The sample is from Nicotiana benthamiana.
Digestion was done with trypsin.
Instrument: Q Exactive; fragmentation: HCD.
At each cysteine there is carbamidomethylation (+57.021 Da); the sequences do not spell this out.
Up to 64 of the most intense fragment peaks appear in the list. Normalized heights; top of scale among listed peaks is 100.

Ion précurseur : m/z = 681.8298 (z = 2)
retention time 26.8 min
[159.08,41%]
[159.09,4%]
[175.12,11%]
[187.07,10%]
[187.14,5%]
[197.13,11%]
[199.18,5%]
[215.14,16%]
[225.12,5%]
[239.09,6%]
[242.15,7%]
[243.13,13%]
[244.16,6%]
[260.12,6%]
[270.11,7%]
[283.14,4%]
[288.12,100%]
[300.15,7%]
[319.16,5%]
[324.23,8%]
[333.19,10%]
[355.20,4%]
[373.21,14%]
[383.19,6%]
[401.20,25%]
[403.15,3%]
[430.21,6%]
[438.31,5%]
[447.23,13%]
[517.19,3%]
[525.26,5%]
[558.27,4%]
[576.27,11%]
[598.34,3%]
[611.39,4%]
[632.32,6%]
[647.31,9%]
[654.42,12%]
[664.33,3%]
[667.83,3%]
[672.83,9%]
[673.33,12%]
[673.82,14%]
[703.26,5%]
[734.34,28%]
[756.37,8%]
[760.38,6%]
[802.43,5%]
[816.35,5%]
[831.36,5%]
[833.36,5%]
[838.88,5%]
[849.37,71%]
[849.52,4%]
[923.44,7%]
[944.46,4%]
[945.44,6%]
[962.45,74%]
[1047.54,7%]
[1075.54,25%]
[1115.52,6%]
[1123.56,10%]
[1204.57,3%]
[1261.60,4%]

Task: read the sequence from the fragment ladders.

From precursor m/z 681.8298 and charge 2+, the neutral mass comes to 1361.645 Da.

Stepping through the y ions from the C-terminus, beginning from water plus a proton (19.018):
y2 333.19: +314.17 = a gap that may be K + W (this step gives no order)
y3 447.23: +114.04 = N
y4 576.27: +129.04 = E
y5 647.31: +71.04 = A
y6 734.34: +87.03 = S
y7 849.37: +115.03 = D
y8 962.45: +113.08 = L/I
y9 1075.54: +113.09 = L/I
y10 1204.57: +129.03 = E
y11 1261.60: +57.03 = G
Gap between the last y ion and the whole peptide (MH+): 101.05 = T

b series, reading in from the N-terminus, initial value a proton (1.007):
b2 159.08: +158.07 = a gap that may be A + S, or G + T (this step gives no order)
b3 288.12: +129.04 = E
b4 401.20: +113.08 = L/I

These singly charged ions give only part of the sequence: TGELLDSAEN<314.17>. Any L could be I.

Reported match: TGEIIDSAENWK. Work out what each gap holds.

WK accounts for the 314.17 gap (calc. 314.174).
The whole peptide comes to 1361.646 Da, against 1361.645 measured.

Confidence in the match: 0.99
Labelled peaks: 159.08 b2, 159.09 imm W, 187.07 internal GE, 215.14 internal EI-CO, 225.12 internal EI-H2O, 243.13 internal EI, 260.12 a3, 270.11 b3-H2O, 288.12 b3, 300.15 internal GEI, 333.19 y2, 373.21 a4, 383.19 b4-H2O, 401.20 b4, 403.15 internal DSAE, 430.21 y3-NH3, 447.23 y3, 558.27 y4-H2O, 576.27 y4, 647.31 y5, 734.34 y6, 831.36 y7-H2O, 849.37 y7, 962.45 y8, 1075.54 y9, 1204.57 y10, 1261.60 y11